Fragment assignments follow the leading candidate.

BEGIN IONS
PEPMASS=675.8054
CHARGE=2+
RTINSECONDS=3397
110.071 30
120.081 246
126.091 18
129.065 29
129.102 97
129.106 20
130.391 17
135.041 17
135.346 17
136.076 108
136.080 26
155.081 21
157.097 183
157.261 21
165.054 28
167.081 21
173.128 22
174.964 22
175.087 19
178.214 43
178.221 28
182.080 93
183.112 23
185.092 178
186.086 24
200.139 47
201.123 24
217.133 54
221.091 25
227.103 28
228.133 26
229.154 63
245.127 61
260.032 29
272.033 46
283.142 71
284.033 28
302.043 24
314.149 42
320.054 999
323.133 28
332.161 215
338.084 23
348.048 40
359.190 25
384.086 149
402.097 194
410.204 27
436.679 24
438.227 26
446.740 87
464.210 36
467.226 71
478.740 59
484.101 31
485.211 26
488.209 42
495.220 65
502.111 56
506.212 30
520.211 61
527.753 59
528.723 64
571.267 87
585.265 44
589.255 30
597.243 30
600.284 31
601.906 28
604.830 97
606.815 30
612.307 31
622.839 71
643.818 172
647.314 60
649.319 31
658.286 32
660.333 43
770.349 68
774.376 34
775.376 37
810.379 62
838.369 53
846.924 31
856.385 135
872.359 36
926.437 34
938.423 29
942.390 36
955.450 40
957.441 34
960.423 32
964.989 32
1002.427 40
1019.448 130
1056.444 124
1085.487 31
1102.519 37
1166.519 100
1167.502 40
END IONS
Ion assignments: 182.080 is y1, 856.385 is y7, 1019.448 is y8, 1166.519 is y9, 185.092 is b2, 332.161 is b3, 495.220 is b4, 942.390 is b8, 1056.444 is b9, 528.723 is b9^2, 585.265 is b10^2, 838.369 is y7-H2O, 955.450 is y8-CH4SO, 1002.427 is y8-NH3, 1102.519 is y9-CH4SO, 167.081 is b2-H2O, 314.149 is b3-H2O, 520.211 is b9-NH3^2, 157.097 is a2, 467.226 is a4, 464.210 is internal YGDK, 120.081 is Imm-F, 136.076 is Imm-Y
Candidate: SPFYGDKM(ox)NLY
Conf.: 99%
PTMs: oxidation on M8
Precursor mass error: +0.0 ppm
Share of listed intensity explained: 33%
Cleavages seen: 6 of 10
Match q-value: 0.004
Protein: Serine/threonine-protein kinase Nek7 (NEK7, Q8TDX7)
Location: 234-244
Organism: Homo sapiens
Measured neutral mass: 1349.596 Da

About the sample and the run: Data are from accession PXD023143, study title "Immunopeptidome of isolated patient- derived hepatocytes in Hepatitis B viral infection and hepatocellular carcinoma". Sample organism: Homo sapiens. The sample: extract: HLA-I bound peptides (immunoprecipitation). The experiment did not involve protease digestion of the sample. Acquired on Orbitrap Fusion Lumos with HCD.